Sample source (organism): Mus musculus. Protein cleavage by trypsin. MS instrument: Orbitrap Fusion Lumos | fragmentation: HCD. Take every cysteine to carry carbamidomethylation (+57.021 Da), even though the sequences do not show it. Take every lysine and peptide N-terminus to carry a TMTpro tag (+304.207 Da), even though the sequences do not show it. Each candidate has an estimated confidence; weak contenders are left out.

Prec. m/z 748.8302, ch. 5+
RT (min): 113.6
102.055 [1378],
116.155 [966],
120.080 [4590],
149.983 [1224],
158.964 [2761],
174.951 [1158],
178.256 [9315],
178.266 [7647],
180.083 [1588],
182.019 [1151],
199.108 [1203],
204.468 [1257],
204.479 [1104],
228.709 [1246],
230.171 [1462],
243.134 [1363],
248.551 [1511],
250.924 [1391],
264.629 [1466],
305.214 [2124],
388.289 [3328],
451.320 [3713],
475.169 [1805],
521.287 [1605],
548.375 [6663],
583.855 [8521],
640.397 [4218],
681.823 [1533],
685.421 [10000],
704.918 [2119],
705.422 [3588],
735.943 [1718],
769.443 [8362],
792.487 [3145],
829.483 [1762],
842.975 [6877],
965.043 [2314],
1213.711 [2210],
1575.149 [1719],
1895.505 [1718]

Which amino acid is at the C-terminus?
Lysine, written K.

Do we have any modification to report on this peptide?
No, none to report.

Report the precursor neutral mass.
Neutral mass = 5 × (m/z − 1.00728) = 3739.115 Da.

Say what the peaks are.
{"immonium E": 102.055, "immonium F": 120.080, "int. TP": 199.108, "int. IE": 243.134, "tag ion": 305.214, "y1": 451.320, "b2": 521.287, "y2": 548.375, "b5²⁺": 583.855, "b6²⁺": 640.397, "y6²⁺": 685.421, "b7²⁺": 704.918, "b7²⁺ iso1": 705.422, "y7²⁺": 735.943, "b8²⁺": 769.443, "y8²⁺": 792.487, "b9²⁺": 842.975}

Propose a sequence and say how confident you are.
#1 TDVNKIEEFLEETLTPEKYPK 0.99

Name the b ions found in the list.
b2, b5, b6, b7, b8 and b9.

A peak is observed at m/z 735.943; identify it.
m/z 735.943 is assigned as y7²⁺, that is, the last 7 residues (TPEKYPK), charge 2+.